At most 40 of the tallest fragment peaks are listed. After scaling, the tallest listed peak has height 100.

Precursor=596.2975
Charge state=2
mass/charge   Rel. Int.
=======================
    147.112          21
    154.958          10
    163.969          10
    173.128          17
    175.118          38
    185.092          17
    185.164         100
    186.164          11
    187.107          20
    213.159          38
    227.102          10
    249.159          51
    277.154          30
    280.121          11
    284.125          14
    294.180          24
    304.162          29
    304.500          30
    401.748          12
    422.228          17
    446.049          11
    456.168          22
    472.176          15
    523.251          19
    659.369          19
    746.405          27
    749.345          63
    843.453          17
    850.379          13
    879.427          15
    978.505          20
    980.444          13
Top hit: VIETPENDFK - very high
PTMs: none
Molecular formula: C53H82N12O19
Monoisotopic mass: 1190.5819 Da
Precursor mass error: -1.2 ppm
Backbone bonds with an ion: 5 of 9
Source protein: Nuclear speckle splicing regulatory protein 1 (NSRP1, Q9H0G5)
Protein positions: 272-281
Measured neutral mass: 1190.580 Da
Ion assignments:
147.112  y1
185.164  a2
213.159  b2
227.102  internal-PE
277.154  y2-17
294.180  y2
456.168  internal-PEND
523.251  y4
749.345  y6

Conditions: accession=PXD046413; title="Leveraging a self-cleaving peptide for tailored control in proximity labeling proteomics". The sample was obtained from Homo sapiens. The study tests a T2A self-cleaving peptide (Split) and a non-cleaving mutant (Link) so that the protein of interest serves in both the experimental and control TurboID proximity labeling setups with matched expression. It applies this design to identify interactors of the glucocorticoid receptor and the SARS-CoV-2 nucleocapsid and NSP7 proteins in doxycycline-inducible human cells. Conditions of this sample: material: cells; extract: streptavidin pull-down of biotinylated proteins. The proteins underwent trypsin digestion. Measured on Q Exactive HF. These are deconvoluted peaks, so an ion of higher charge, the precursor included, can appear at its 1+ m/z.